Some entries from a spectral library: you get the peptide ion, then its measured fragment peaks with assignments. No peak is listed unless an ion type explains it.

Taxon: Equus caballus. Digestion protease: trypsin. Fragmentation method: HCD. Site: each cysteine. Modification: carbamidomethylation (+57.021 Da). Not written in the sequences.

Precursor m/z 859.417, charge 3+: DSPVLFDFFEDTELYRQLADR
197.128 77 int PV
235.109 11 int FD-CO
263.103 9 int FD
272.125 13 a3
282.108 52 b3-H2O
300.119 20 b3
310.211 18 int PVL
371.192 15 a4
376.187 11 int LFD
399.185 26 b4
512.272 16 b5
517.789 10 y8²⁺
602.329 11 y5
632.835 57 y10²⁺
690.352 20 y11²⁺
741.410 10 y6-NH3
828.402 14 y13²⁺
828.905 20 y13²⁺ M+1
901.940 55 y14²⁺
959.447 53 y15²⁺
1017.540 9 y8-NH3
1032.990 100 y16²⁺
1089.529 84 y17²⁺
1139.071 25 y18²⁺
1187.598 9 y19²⁺
1638.770 8 y13-NH3
Match confidence: almost certain